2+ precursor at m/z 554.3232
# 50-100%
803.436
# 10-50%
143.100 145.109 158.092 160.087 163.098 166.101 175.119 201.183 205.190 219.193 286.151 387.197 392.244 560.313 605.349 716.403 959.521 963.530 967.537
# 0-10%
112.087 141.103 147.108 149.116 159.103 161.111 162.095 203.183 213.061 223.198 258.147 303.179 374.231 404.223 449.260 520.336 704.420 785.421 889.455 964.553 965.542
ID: (itraq8)-SGVGVTGAR (confidence 0.99)
Modifications: an iTRAQ 8-plex tag on the N-terminus
Chemical formula: C39[13C]7H82N15[15N]O15
Calculated monoisotopic mass: 1106.6351 Da
Intensity explained: 33%
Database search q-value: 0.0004
Protein's organism: Acanthochromis polyacanthus
Residues whose order the peaks leave open: G7-A8
Identified fragments:
112.087: Imm-R-NH3
158.092: y1-NH3
175.119: y1
286.151: y3-NH3
303.179: y3
387.197: y4-NH3
392.244: b1
404.223: y4
449.260: b2
520.336: a3
560.313: y6
605.349: b4
704.420: b5
716.403: y8

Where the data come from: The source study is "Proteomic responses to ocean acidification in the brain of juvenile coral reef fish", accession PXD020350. The sample was obtained from Acanthochromis polyacanthus. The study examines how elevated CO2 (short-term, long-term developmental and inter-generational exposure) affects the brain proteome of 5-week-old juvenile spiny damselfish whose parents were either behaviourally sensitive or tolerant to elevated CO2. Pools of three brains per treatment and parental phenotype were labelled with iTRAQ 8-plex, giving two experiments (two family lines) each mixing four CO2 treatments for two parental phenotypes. Sample conditions: material: whole brain; time: juvenile, 5 weeks old; extract: protein, tryptic peptides, SCX fractionated; mixed channels: control and elevated CO2 (short-term, long-term, inter-generational) for sensitive and tolerant parental phenotypes. The peptides come from proteins digested with trypsin. Instrument = Q Exactive HF.